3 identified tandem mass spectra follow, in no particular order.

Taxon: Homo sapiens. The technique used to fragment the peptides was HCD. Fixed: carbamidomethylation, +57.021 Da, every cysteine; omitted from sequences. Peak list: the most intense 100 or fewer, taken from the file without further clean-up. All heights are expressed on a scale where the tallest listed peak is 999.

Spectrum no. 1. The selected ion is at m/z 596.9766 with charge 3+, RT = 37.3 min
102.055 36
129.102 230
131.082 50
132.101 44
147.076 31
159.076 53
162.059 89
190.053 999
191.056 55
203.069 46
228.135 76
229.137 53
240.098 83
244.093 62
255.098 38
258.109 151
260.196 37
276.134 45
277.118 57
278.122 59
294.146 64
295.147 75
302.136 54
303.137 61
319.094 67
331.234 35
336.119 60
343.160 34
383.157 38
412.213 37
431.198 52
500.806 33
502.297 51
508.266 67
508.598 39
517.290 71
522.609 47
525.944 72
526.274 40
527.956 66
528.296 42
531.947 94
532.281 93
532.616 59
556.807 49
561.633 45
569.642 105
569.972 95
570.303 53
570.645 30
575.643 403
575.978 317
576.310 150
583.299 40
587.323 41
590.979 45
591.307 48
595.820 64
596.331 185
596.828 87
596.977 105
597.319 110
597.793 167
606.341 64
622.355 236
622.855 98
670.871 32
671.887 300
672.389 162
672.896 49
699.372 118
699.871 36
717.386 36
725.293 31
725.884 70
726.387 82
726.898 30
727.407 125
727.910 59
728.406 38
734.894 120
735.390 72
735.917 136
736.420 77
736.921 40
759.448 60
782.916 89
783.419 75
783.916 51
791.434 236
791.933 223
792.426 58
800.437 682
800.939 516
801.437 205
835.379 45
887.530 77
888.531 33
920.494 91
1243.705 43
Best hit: (ac)-M(ox)EQVNELKEKGNKAL
Conf.: secure
Calculated monoisotopic mass: 1787.9087 Da
Bond coverage: 10 of 14
Protein: Stress-induced-phosphoprotein 1 (STIP1, P31948)
Protein positions: 1-15
Assigned peaks: 102.055 = imm E, 132.101 = y1, 162.059 = a1, 190.053 = b1, 191.056 = b1 isotope, 228.135 = internal-QV, 240.098 = internal-EQ-18, 244.093 = internal-NE, 255.098 = b2-64, 258.109 = internal-EQ, 319.094 = b2, 331.234 = y3, 343.160 = internal-VNE, 383.157 = b3-64, 500.806 = y9^2, 502.297 = y5, 556.807 = y10-17^2, 575.643 = parent-64^3, 575.978 = parent-64^3 isotope, 576.310 = parent-64^3 2nd isotope, 590.979 = parent-18^3, 596.977 = parent^3, 622.355 = y11^2, 622.855 = y11^2 isotope, 671.887 = y12^2, 672.389 = y12^2 isotope, 672.896 = y12^2 2nd isotope, 726.898 = y13-18^2, 727.407 = y13-17^2, 727.910 = y13-17^2 isotope, 728.406 = y13-17^2 2nd isotope, 735.917 = y13^2, 736.420 = y13^2 isotope, 736.921 = y13^2 2nd isotope, 759.448 = y7, 791.434 = y14-18^2, 791.933 = y14-18^2 isotope, 800.437 = y14^2, 800.939 = y14^2 isotope, 801.437 = y14^2 2nd isotope, 887.530 = y8, 888.531 = y8 isotope, 1243.705 = y11

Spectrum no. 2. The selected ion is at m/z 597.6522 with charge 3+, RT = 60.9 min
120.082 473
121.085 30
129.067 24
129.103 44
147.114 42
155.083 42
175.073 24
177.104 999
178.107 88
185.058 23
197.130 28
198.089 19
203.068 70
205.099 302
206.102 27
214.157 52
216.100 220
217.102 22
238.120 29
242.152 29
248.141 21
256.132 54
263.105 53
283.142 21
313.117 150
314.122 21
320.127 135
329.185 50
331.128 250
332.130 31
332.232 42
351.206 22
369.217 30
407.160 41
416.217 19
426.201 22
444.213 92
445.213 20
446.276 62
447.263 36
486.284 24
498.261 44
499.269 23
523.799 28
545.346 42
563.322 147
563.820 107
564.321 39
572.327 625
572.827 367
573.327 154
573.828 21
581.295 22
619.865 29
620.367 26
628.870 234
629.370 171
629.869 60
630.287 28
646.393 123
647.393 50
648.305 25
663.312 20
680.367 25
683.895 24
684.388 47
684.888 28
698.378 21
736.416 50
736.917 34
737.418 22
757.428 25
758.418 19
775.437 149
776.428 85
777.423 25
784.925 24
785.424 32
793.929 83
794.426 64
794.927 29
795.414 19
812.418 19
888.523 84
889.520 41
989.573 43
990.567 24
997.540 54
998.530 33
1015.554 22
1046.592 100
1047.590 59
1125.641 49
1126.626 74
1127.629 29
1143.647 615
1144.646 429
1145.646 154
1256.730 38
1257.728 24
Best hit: GFDSQLPGTLETVNGKK
Conf.: secure
Calculated monoisotopic mass: 1789.9210 Da
Bond coverage: 14 of 16
Protein: Synaptotagmin-16 (SYT16, Q17RD7)
Protein positions: 157-173
Assigned peaks: 120.082 = imm F, 121.085 = imm F isotope, 129.103 = y1-18, 147.114 = y1, 155.083 = internal-PG, 175.073 = internal-DS-28, 177.104 = a2, 178.107 = a2 isotope, 185.058 = internal-DS-18, 198.089 = internal-SQ-18, 203.068 = internal-DS, 205.099 = b2, 206.102 = b2 isotope, 214.157 = internal-QL-28, 216.100 = internal-SQ, 217.102 = internal-SQ isotope, 238.120 = internal-PGT-18, 242.152 = internal-QL, 256.132 = internal-PGT, 263.105 = internal-FD, 313.117 = internal-DSQ-18, 314.122 = internal-DSQ-18 isotope, 320.127 = b3, 329.185 = internal-SQL, 331.128 = internal-DSQ, 332.130 = internal-DSQ isotope, 332.232 = y3, 369.217 = internal-LPGT, 407.160 = b4, 444.213 = internal-DSQL, 445.213 = internal-DSQL isotope, 446.276 = y4, 486.284 = y9-18^2, 498.261 = internal-PGTLE, 499.269 = internal-PGTLE isotope, 523.799 = y10^2, 545.346 = y5, 563.322 = y11-18^2, 563.820 = y11-18^2 isotope, 564.321 = y11-18^2 2nd isotope, 572.327 = y11^2, 572.827 = y11^2 isotope, 573.327 = y11^2 2nd isotope, 573.828 = y11^2 3rd isotope, 619.865 = y12-18^2, 620.367 = y12-18^2 isotope, 628.870 = y12^2, 629.370 = y12^2 isotope, 629.869 = y12^2 2nd isotope, 646.393 = y6, 647.393 = y6 isotope, 648.305 = b6, 683.895 = y13-18^2, 684.388 = y13-17^2, 684.888 = y13-17^2 isotope, 736.416 = y14^2, 736.917 = y14^2 isotope, 737.418 = y14^2 2nd isotope, 757.428 = y7-18, 758.418 = y7-17, 775.437 = y7, 784.925 = y15-18^2, 785.424 = y15-17^2, 793.929 = y15^2, 794.426 = y15^2 isotope, 794.927 = y15^2 2nd isotope, 888.523 = y8, 889.520 = y8 isotope, 989.573 = y9, 1046.592 = y10, 1047.590 = y10 isotope, 1125.641 = y11-18, 1126.626 = y11-17, 1127.629 = y11-17 isotope, 1143.647 = y11, 1144.646 = y11 isotope, 1145.646 = y11 2nd isotope, 1256.730 = y12, 1257.728 = y12 isotope

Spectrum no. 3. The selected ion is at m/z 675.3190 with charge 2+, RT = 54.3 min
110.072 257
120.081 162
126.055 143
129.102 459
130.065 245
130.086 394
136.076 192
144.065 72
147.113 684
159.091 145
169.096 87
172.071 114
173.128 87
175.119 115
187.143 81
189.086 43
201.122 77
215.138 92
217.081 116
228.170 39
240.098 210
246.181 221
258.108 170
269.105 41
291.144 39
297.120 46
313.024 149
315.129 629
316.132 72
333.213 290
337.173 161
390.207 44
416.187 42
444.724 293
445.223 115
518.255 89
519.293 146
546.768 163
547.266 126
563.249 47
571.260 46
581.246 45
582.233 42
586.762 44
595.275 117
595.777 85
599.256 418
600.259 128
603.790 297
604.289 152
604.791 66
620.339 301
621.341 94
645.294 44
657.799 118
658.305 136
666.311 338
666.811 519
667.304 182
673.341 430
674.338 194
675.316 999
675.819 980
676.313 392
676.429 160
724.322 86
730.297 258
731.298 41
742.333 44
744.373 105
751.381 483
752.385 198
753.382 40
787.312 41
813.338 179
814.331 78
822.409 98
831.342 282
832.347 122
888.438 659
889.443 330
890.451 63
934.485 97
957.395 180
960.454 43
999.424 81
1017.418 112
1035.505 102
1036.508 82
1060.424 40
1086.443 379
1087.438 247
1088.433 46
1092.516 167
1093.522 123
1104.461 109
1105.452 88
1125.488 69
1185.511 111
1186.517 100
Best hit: (ac)-TNGFHMTWSVK
Conf.: secure
Calculated monoisotopic mass: 1348.6234 Da
Bond coverage: 10 of 10
Protein: Tubulin polyglutamylase complex subunit 2 (TPGS2, Q68CL5)
Protein positions: 72-82
Assigned peaks: 110.072 = imm H, 120.081 = imm F, 129.102 = y1-18, 130.086 = y1-17, 144.065 = b1, 147.113 = y1, 159.091 = imm W, 172.071 = internal-NG, 228.170 = y2-18, 240.098 = b2-18, 246.181 = y2, 258.108 = b2, 269.105 = internal-HM, 297.120 = b3-18, 315.129 = b3, 316.132 = b3 isotope, 333.213 = y3, 444.724 = y7^2, 445.223 = y7^2 isotope, 518.255 = y8^2, 519.293 = y4, 546.768 = y9^2, 547.266 = y9^2 isotope, 571.260 = a5, 581.246 = b5-18, 582.233 = b5-17, 595.275 = y10-17^2, 595.777 = y10-17^2 isotope, 599.256 = b5, 600.259 = b5 isotope, 603.790 = y10^2, 604.289 = y10^2 isotope, 604.791 = y10^2 2nd isotope, 620.339 = y5, 621.341 = y5 isotope, 666.311 = parent-18^2, 666.811 = parent-17^2, 675.316 = parent^2, 675.819 = parent^2 isotope, 730.297 = b6, 731.298 = b6 isotope, 751.381 = y6, 752.385 = y6 isotope, 753.382 = y6 2nd isotope, 813.338 = b7-18, 831.342 = b7, 832.347 = b7 isotope, 888.438 = y7, 889.443 = y7 isotope, 890.451 = y7 2nd isotope, 999.424 = b8-18, 1017.418 = b8, 1035.505 = y8, 1036.508 = y8 isotope, 1086.443 = b9-18, 1087.438 = b9-18 isotope, 1088.433 = b9-18 2nd isotope, 1092.516 = y9, 1093.522 = y9 isotope, 1104.461 = b9, 1185.511 = b10-18, 1186.517 = b10-18 isotope